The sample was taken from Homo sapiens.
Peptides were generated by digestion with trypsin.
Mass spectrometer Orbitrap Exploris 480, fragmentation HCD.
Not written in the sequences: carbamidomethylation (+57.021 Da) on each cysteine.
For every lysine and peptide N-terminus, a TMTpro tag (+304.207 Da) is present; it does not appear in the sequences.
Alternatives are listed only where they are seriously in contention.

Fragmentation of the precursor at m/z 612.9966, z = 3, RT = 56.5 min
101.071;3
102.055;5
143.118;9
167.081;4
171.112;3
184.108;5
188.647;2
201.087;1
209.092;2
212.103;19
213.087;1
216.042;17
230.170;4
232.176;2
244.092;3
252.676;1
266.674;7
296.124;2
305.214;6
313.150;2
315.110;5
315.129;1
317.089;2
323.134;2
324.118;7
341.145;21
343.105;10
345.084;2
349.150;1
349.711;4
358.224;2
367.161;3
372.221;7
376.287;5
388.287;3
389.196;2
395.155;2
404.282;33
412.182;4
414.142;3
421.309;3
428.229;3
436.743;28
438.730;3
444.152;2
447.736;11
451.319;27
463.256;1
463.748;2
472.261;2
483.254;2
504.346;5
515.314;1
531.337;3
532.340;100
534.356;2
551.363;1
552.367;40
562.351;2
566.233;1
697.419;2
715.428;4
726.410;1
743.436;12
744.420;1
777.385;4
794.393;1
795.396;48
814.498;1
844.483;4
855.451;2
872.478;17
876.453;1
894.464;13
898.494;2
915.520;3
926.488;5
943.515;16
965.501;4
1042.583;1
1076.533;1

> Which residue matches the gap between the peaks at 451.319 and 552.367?
The gap amounts to 101.048; the matching residue is threonine (T) at residue mass 101.048.

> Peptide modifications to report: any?
Yes (phosphorylation on Y8).

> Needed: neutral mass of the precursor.
In daltons, 1835.968, from (m/z − 1.00728) × 3.

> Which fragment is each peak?
imm(Q) = 101.07, imm(E) = 102.06, internal AV-CO = 143.12, internal AV = 171.11, internal PN-CO = 184.11, internal EA = 201.09, internal PN = 212.10, imm(Y(ph)) = 216.04, internal NE = 244.09, cleaved tag = 305.21, internal VY[+79.9663]-CO = 315.11, internal NEA = 315.13, internal Y[+79.9663]T-CO = 317.09, internal PNE-H2O = 323.13, internal PNE = 341.15, internal VY[+79.9663] = 343.11, internal Y[+79.9663]T = 345.08, a1 = 376.29, y3-H2O(2+) = 389.20, b1 = 404.28, internal PNEA = 412.18, internal AVY[+79.9663] = 414.14, y4-H2O(2+) = 438.73, internal VY[+79.9663]T = 444.15, y4(2+) = 447.74, y1 = 451.32, y5(2+) = 483.25, a2 = 504.35, b2-NH3 = 515.31, b2 = 532.34, y2-H2O = 534.36, y2 = 552.37, b4-NH3 = 726.41, b4 = 743.44, y3-H2O = 777.39, y3 = 795.40, a5 = 844.48, b5-NH3 = 855.45, b5 = 872.48, y4-H2O = 876.45, y4 = 894.46, a6 = 915.52, b6-NH3 = 926.49, b6 = 943.52, y5 = 965.50, b7 = 1042.58, y6-H2O = 1076.53

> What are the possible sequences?
VQPNEAVY[+79.9663]TK
Estimated probability: 0.99
Next best: none found

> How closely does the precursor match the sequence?
The calculated m/z comes out at 612.9966, for an error of 0.0 ppm.

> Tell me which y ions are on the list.
y1, y2, y3, y4 and y5.

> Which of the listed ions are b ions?
b1, b2, b4, b5, b6 and b7.

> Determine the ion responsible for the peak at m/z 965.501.
m/z 965.501, ion y5, the last 5 residues (AVYTK), charge 1+.